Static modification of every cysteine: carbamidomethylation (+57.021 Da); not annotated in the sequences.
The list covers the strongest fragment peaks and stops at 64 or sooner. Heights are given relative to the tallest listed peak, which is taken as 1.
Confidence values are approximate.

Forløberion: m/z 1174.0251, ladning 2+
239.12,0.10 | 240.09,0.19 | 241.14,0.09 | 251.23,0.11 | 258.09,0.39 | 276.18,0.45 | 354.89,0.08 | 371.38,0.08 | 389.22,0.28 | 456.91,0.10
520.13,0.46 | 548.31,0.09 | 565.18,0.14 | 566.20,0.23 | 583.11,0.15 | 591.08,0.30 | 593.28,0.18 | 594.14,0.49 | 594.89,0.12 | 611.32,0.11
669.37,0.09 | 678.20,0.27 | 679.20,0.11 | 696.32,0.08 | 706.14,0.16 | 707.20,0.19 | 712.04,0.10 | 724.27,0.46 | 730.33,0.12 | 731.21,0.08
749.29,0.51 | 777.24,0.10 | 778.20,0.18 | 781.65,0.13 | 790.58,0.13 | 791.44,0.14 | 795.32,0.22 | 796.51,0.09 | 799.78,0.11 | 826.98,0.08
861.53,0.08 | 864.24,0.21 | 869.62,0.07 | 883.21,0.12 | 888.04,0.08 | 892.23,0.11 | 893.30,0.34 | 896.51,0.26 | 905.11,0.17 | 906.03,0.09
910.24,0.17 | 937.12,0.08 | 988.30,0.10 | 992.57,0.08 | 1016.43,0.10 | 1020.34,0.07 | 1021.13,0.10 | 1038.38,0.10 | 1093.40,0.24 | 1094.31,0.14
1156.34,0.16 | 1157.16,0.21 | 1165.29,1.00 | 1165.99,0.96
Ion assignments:
276.18: y2
389.22: y3
520.13: y4
591.08: y5
678.20: y6
749.29: y7
864.24: y8
992.57: y9
1093.40: y10
258.09: b2
611.32: b5
724.27: b6
795.32: b7
910.24: b8
1038.38: b9
371.38: y3-18
240.09: b2-18
354.89: b3-18
456.91: b4-17
593.28: b5-18
594.14: b5-17
706.14: b6-18
707.20: b6-17
777.24: b7-18
778.20: b7-17
892.23: b8-18
893.30: b8-17
1020.34: b9-18
583.11: a5
696.32: a6
1165.29: p-18^2
1165.99: p-17^2
679.20: y6 M+1
796.51: b7 M+1
1094.31: y10 M+1
Candidate sequences:
* QEDTHLADQTDTQDASAMIEK (0.99)
PTMs: none; Chemical formula: C94H151N27O41S; Mass error: +3.2 ppm; Matched intensity: 72%; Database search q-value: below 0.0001; Protein: Uncharacterized protein YrvD (yrvD, O32045); Residues: 85-105; Organism: Bacillus subtilis; Precursor neutral mass: 2346.036 Da; Order not shown by the fragments: Q1-E2, D3-H5, T10-D11, E20-K21

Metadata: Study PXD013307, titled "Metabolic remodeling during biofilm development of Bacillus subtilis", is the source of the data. The sample originates from Bacillus subtilis subsp. subtilis NCIB 3610 = ATCC 6051 = DSM 10. Conditions of this sample: strain: NCIB 3610; material: pellicle biofilm cells; time: 32 h. enzyme=trypsin. Note that fragmentation was by HCD. Fragments were measured at unit resolution, so match them within 0.5 m/z.